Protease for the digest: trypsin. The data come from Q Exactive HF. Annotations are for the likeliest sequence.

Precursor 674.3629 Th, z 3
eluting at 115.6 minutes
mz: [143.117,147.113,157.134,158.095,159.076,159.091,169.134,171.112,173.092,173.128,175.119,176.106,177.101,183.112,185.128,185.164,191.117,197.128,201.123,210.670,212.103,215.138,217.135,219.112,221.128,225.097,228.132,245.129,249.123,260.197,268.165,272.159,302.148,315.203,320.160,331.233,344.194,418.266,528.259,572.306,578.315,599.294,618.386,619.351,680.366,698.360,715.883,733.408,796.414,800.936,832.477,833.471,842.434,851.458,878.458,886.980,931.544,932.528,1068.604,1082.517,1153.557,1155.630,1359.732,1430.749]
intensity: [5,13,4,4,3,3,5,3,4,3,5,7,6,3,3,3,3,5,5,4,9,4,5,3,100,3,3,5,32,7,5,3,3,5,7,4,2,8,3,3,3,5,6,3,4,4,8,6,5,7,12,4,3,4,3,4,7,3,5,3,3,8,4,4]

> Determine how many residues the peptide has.
Residues: 20.

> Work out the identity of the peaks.
143.117 → int GI-CO
147.113 → y1
157.134 → int IA-CO
159.076 → int TG
171.112 → int GI
173.092 → int AT
185.128 → int IA
191.117 → int FA-CO
201.123 → y4-NH3++
219.112 → int FA
221.128 → a2
225.097 → int SH
249.123 → b2
260.197 → y2
272.159 → int TGI
302.148 → b3-H2O
320.160 → b3
331.233 → y3
418.266 → y4
618.386 → y6
680.366 → y13++
715.883 → y14++
733.408 → y7
800.936 → y16++
832.477 → y8
851.458 → y17++
878.458 → y18-NH3++
886.980 → y18++
931.544 → y9
1068.604 → y10
1155.630 → y11
1359.732 → y13
1430.749 → y14

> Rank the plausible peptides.
TFATGIAGFSHVVDSISAIK
Probability: 99%

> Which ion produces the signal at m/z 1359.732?
The peak at m/z 1359.732 is the ion y13, which here means the last 13 residues (GFSHVVDSISAIK), charge 1+.